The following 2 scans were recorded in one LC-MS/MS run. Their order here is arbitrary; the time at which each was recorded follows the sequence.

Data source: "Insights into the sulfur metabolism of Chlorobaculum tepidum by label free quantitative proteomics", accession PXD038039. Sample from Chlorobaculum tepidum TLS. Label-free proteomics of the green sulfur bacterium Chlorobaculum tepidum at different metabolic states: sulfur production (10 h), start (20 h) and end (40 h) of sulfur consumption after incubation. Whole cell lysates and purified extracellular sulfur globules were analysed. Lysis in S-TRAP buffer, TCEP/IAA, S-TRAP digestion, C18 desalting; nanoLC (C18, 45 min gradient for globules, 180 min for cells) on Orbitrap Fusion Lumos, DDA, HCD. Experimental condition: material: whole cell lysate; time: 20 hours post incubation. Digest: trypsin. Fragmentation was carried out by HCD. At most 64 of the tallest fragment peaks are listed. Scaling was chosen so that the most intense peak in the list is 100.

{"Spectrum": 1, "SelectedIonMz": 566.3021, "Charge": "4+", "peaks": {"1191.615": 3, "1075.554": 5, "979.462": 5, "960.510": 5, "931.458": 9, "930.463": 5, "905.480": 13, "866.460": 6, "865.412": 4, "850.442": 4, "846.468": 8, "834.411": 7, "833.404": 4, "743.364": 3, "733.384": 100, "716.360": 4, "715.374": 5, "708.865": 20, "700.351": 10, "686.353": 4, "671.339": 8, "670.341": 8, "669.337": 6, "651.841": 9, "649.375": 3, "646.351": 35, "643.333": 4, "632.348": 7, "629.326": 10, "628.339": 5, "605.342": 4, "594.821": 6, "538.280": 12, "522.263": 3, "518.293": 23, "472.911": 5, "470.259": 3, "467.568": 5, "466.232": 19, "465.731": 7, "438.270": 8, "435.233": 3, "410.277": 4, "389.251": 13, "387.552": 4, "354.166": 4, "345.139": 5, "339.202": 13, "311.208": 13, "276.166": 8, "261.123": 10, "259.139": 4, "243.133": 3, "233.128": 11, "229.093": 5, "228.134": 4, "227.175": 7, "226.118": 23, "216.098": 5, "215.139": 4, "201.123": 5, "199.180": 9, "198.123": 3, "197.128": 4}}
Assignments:
- int LT-18, 197.128
- a3, 198.123
- int LS, 201.123
- int LT, 215.139
- int SQ, 216.098
- b3, 226.118
- int IN, 228.134
- int NN, 229.093
- int EI, 243.133
- y2-17, 259.139
- y2, 276.166
- a4, 311.208
- b4, 339.202
- int SQE, 345.139
- y3, 389.251
- a5, 410.277
- b5, 438.270
- b14(3+), 472.911
- y4, 518.293
- b11(2+), 538.280
- b12(2+), 594.821
- y5-18, 628.339
- y5-17, 629.326
- b7, 632.348
- b13-17(2+), 643.333
- y5, 646.351
- b13(2+), 651.841
- b14-17(2+), 700.351
- b14(2+), 708.865
- y6-18, 715.374
- y6-17, 716.360
- y6, 733.384
- y13-17(2+), 743.364
- y7, 846.468
- y8, 960.510
- b11, 1075.554
Proposed peptide: PGAIVGHKGEEINNLSQELTR, 99%
RT: 115.6 min

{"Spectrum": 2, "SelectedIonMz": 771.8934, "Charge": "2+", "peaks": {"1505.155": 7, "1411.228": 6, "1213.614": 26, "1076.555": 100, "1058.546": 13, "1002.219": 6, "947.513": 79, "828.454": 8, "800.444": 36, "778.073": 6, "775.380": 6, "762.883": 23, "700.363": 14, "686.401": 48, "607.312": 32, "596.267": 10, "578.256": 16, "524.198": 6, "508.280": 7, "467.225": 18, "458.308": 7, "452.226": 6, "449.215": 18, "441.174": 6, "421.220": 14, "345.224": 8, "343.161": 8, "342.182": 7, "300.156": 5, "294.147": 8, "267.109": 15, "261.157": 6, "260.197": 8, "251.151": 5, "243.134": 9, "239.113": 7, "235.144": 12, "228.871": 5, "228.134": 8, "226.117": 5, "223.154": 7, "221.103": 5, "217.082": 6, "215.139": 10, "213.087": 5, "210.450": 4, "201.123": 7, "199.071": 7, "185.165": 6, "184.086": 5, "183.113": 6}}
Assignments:
- int SL-18, 183.113
- b2-18, 199.071
- int SL, 201.123
- b2, 217.082
- int LH-28, 223.154
- int HE-28, 239.113
- int LH, 251.151
- int HE, 267.109
- int PML, 342.182
- y3, 345.224
- b4-18, 449.215
- y4, 458.308
- b4, 467.225
- b5-18, 578.256
- b5, 596.267
- y10(2+), 607.312
- y6, 686.401
- precursor-18(2+), 762.883
- y7, 800.444
- y8, 947.513
- y9-18, 1058.546
- y9, 1076.555
- y10, 1213.614
Proposed peptide: ESLHEFNPMLGLR, 99%
RT: 139.3 min